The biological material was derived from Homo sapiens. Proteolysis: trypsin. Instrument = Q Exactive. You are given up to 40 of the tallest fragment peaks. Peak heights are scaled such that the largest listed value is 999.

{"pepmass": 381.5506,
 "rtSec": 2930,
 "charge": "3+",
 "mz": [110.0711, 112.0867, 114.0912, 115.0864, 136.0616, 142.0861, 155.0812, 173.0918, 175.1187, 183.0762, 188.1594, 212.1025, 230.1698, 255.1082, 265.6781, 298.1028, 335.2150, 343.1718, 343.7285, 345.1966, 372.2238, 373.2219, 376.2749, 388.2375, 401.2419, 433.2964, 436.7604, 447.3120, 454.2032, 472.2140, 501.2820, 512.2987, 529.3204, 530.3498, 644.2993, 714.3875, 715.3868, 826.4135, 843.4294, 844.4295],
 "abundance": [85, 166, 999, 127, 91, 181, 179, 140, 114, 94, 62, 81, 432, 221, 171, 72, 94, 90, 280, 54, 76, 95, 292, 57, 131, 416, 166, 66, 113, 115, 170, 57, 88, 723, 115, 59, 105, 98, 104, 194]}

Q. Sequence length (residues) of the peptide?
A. Residue count: 8.

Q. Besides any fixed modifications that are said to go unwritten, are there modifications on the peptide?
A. Yes - acetylation on the N-terminus and a TMT 6/10/11-plex tag on K8.

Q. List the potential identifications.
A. [+42.0106]-VEADRPGK[+229.1629]
Reliability: 99%
Not ruled out: none close

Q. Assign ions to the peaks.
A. 112.0867 immonium R-NH3; 114.0912 a1; 142.0861 b1; 155.0812 internal PG; 230.1698 tag ion; 265.6781 y3 2+; 335.2150 y4-NH3 2+; 343.1718 internal ADR; 343.7285 y4 2+; 376.2749 y1; 401.2419 y5 2+; 433.2964 y2; 436.7604 y6 2+; 472.2140 internal EADR; 501.2820 y7 2+; 530.3498 y3